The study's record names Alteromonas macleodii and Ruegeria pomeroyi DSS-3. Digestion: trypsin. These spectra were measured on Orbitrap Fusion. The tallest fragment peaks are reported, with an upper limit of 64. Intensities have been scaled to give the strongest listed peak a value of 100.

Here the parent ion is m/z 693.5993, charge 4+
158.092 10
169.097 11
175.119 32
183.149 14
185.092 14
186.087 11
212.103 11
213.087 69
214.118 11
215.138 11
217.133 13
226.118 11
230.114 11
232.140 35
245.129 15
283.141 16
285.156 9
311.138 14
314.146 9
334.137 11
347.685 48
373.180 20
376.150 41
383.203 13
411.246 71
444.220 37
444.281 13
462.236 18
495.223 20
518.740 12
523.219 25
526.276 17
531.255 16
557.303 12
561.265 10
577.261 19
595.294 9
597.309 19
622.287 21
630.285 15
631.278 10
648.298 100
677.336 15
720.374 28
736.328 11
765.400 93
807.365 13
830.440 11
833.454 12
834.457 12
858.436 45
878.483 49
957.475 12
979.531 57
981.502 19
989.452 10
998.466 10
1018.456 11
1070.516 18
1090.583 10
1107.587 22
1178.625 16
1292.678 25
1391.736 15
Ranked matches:
  DKFADAPLPDYFVNAQTLAPADHVR | 99%
PTMs: none
Explained intensity: 79%
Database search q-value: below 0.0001
Taxon: Ruegeria pomeroyi
Fragment matches: 648.298 is b6, 765.400 is y7, 411.246 is y3, 213.087 is internal-PD, 979.531 is y9, 878.483 is y8, 347.685 is y6 2+, 858.436 is b8, 376.150 is internal-PDY, 444.220 is b4-H2O, 175.119 is y1, 523.219 is internal-PDYF, 1292.678 is y12, 1107.587 is y10, 622.287 is internal-PDYFV, 373.180 is b7 2+, 577.261 is b5, 597.309 is y5, 462.236 is b4, 1070.516 is b10, 526.276 is y4, 1178.625 is y11, 283.141 is internal-YF-CO, 677.336 is y6-NH3, 630.285 is b6-H2O, 1391.736 is y13, 311.138 is internal-YF, 185.092 is internal-PD-CO, 383.203 is y7 2+, 957.475 is y17 2+, 830.440 is a8, 214.118 is internal-VN, 226.118 is b2-H2O, 169.097 is internal-AP, 230.114 is internal-QT, 736.328 is internal-PDYFVN, 186.087 is internal-NA, 215.138 is internal-TL, 212.103 is internal-QT-H2O, 334.137 is internal-FAD, 158.092 is y1-NH3, 631.278 is b6-NH3, 285.156 is internal-VNA, 314.146 is internal-NAQ